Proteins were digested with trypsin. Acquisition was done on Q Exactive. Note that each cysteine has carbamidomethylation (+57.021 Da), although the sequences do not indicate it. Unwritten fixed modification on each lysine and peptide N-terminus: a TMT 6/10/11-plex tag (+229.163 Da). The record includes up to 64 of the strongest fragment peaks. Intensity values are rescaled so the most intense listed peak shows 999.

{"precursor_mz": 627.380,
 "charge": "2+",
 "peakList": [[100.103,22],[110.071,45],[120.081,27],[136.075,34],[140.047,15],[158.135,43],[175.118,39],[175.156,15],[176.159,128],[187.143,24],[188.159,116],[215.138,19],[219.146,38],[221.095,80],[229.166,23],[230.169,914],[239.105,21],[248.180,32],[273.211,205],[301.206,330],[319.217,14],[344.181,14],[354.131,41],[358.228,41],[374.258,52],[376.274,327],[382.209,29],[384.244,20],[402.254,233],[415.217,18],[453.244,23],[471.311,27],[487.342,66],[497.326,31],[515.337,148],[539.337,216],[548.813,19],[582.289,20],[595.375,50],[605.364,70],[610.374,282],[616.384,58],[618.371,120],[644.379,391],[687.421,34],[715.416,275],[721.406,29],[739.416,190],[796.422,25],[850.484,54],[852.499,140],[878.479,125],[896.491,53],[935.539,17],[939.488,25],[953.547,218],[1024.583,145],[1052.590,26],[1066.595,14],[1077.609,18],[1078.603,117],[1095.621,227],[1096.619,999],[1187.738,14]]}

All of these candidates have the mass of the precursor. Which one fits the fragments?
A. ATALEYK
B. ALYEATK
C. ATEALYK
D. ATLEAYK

The answer is D. For the b and y ions, the match counts are 8 for A, 4 for B, 8 for C and 12 for D.

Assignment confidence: high
Peak annotations: 136.075 = immonium Y; 187.143 = int. TL-28; 215.138 = int. TL; 230.169 = whole tag; 273.211 = a1; 301.206 = b1; 344.181 = int. TLE; 374.258 = a2; 376.274 = y1; 384.244 = b2-18; 402.254 = b2; 415.217 = int. TLEA; 487.342 = a3; 497.326 = b3-18; 515.337 = b3; 539.337 = y2; 610.374 = y3; 616.384 = a4; 618.371 = precursor-18^2; 644.379 = b4; 687.421 = a5; 715.416 = b5; 721.406 = y4-18; 739.416 = y4; 850.484 = a6; 852.499 = y5; 878.479 = b6; 935.539 = y6-18; 953.547 = y6